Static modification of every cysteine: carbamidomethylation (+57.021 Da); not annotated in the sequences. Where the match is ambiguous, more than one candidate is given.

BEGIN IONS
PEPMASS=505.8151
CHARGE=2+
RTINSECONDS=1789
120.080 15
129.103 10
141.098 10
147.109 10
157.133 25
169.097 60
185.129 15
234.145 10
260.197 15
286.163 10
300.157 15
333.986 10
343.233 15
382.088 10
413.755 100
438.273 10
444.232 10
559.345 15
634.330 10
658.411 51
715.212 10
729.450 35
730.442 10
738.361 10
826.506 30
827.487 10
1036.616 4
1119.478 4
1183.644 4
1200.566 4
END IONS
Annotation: 413.755 y8++, 169.097 internal-PA, 658.411 y6+, 729.450 y7+, 826.506 y8+, 157.133 a2+, 185.129 b2+, 260.197 y2+, 300.157 internal-VAE, 559.345 y5+, 129.103 y1-H2O+, 438.273 internal-PAVVA
Candidate: ALPAVVAELK (very high)
Chemical formula: C47H83N11O13; Mass error: -1.5 ppm; Cleavages seen: 5 of 9; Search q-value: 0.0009; Measured neutral mass: 1009.616 Da

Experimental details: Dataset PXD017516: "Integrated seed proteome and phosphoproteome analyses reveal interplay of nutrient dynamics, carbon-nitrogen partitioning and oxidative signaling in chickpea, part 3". The sample comes from Cicer arietinum. Proteins were proteolysed with trypsin. These spectra were measured on TripleTOF 6600.